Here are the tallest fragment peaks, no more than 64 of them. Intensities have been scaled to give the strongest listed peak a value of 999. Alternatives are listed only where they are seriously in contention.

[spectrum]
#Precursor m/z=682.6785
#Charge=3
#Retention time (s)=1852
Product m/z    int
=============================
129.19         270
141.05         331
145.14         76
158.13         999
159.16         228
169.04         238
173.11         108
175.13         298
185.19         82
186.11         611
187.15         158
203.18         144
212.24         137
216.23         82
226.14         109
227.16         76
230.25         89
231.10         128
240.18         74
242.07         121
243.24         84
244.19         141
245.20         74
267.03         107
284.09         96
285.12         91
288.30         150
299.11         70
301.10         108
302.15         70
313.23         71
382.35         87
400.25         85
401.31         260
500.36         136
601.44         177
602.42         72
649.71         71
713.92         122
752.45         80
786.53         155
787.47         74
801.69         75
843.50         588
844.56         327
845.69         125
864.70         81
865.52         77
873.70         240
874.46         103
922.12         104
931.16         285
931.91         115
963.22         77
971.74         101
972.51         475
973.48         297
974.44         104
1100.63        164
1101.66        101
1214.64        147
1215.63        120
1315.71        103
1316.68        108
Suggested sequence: NADGSGTQTNKEGGQTVIIR [confident, 99%]
Elemental formula: C82H140N28O33; Theoretical neutral mass: 2045.0138 Da; Bond coverage: 14 of 19; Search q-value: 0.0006; Residues whose order the peaks leave open: N1-A2, G4-S5, G6-Q8, G14-Q15
Peak labels:
y(1): 175.13
y(2): 288.30
y(3): 401.31
y(4): 500.36
y(5): 601.44
y(7): 786.53
y(8): 843.50
y(9): 972.51
y(10): 1100.63
y(11): 1214.64
y(12): 1315.71
y(15)²⁺: 801.69
y(17)²⁺: 873.70
y(18)²⁺: 931.16
b(2): 186.11
b(3): 301.10
y(18)-H2O²⁺: 922.12
b(2)-NH3: 169.04
b(3)-NH3: 284.09
a(2): 158.13
y(7) isotope: 787.47
y(8) isotope: 844.56
y(9) isotope: 973.48
y(10) isotope: 1101.66
y(11) isotope: 1215.63

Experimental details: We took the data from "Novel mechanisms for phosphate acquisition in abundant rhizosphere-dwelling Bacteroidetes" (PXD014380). The sample was sourced from Flavobacterium sp. 316. Sample conditions: strain: DSM2064 (UW101); treatment: phosphate deplete; dose: 50 µM KH2PO4; medium: Minimal A medium with glucose. The sample was digested using trypsin. Instrument of acquisition: Orbitrap Fusion ETD. Fragment tolerance: 0.5 m/z.